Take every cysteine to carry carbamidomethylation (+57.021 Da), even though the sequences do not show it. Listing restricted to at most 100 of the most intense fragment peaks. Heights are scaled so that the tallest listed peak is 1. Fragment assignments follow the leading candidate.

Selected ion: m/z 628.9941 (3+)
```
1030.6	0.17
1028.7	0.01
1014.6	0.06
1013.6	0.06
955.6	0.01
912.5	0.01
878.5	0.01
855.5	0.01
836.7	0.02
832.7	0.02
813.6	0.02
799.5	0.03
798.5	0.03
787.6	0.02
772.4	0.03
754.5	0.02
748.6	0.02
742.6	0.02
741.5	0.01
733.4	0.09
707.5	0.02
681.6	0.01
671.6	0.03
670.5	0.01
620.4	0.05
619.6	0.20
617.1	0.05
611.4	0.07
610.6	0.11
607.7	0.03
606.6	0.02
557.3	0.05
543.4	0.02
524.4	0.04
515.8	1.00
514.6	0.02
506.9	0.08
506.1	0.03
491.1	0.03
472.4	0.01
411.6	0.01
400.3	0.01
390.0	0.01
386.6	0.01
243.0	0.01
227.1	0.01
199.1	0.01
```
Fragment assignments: 543.4 is y5, 671.6 is y6, 772.4 is y7, 787.6 is b6, 1014.6 is b8, 557.3 is b9 2+, 707.5 is b12 2+, 798.5 is b14-H2O 2+
Call: R(+10)LNDYDLNVTQATVSR(+10)
Assignment confidence: favoured
Observed mass: 1883.960 Da

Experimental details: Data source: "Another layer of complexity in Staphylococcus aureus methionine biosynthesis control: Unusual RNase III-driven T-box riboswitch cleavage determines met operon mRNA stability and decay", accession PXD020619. Organism(s): Staphylococcus aureus subsp. aureus str. Newman. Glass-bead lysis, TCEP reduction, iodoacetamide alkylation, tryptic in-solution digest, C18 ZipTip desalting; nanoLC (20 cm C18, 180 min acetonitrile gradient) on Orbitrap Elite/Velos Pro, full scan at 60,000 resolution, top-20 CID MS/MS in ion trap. Experimental condition: strain: Newman; material: cells; medium: chemically defined medium without methionine; treatment: methionine addition after methionine deprivation; dose: 10 mM methionine. Proteolysis: trypsin. The fragment scans are low resolution (about ±0.5 m/z).